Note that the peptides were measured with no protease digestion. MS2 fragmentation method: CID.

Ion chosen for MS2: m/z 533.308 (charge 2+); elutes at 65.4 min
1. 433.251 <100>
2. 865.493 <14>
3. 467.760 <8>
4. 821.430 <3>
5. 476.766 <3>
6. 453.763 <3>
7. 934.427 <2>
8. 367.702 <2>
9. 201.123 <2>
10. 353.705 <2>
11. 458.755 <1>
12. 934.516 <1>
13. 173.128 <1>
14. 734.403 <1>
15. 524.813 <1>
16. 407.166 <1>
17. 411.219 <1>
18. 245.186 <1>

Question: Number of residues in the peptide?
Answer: A total of 9 residues.

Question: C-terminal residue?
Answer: L/I (leucine or isoleucine).

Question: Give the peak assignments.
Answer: [(245.19, "y2 +LL"), (865.49, "y7"), (433.25, "y7++"), (476.77, "y8++ +S"), (201.12, "b2 +IS"), (821.43, "b7"), (411.22, "b7++"), (934.52, "b8 +L"), (467.76, "b8++"), (458.76, "b8-H2O++"), (173.13, "a2"), (734.40, "internal PGRYFL")]

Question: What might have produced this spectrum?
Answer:
1) ISPGRYFLL: 99%

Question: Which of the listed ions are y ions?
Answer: y2, y7 and y8.

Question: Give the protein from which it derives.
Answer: Protein mono-ADP-ribosyltransferase PARP14 (PARP14, Q460N5), residues 473 to 481.

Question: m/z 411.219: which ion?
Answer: At m/z 411.219 the ion is b7++, which denotes the first 7 residues (ISPGRYF), charge 2+.

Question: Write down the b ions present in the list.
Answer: b2, b7 and b8.